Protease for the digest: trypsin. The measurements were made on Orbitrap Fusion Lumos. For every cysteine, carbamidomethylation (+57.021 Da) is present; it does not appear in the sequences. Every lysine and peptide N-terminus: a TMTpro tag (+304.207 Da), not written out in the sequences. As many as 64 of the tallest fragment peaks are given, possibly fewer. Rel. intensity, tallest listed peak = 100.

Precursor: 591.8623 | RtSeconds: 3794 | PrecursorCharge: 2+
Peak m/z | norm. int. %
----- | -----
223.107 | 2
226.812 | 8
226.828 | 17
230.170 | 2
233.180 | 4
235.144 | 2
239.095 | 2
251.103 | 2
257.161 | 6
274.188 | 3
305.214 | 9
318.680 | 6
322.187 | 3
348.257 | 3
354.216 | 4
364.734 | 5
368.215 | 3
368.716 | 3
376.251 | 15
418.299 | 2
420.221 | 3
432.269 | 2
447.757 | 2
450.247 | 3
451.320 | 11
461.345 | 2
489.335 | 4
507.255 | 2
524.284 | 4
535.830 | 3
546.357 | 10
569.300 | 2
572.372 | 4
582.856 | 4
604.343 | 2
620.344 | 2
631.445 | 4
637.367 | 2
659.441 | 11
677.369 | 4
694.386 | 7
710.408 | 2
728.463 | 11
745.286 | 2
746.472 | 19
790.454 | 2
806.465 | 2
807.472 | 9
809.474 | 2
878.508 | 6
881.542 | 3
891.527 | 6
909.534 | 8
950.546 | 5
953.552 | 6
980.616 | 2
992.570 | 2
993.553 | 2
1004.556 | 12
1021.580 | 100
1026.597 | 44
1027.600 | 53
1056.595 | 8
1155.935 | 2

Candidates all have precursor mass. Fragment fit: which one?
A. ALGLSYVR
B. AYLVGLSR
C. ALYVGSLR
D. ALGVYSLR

A. In terms of matched b and y ions, the counts are 11 for A, 2 for B, 4 for C and 6 for D.

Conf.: 99%
Matched peaks:
- 257.161: y2-NH3
- 274.188: y2
- 305.214: cleaved tag
- 348.257: a1
- 376.251: b1
- 420.221: y3-NH3
- 461.345: a2
- 489.335: b2
- 507.255: y4-NH3
- 524.284: y4
- 546.357: b3
- 582.856: precursor-H2O++
- 620.344: y5-NH3
- 631.445: a4
- 637.367: y5
- 659.441: b4
- 677.369: y6-NH3
- 694.386: y6
- 728.463: b5-H2O
- 746.472: b5
- 790.454: y7-NH3
- 807.472: y7
- 881.542: a6
- 891.527: b6-H2O
- 909.534: b6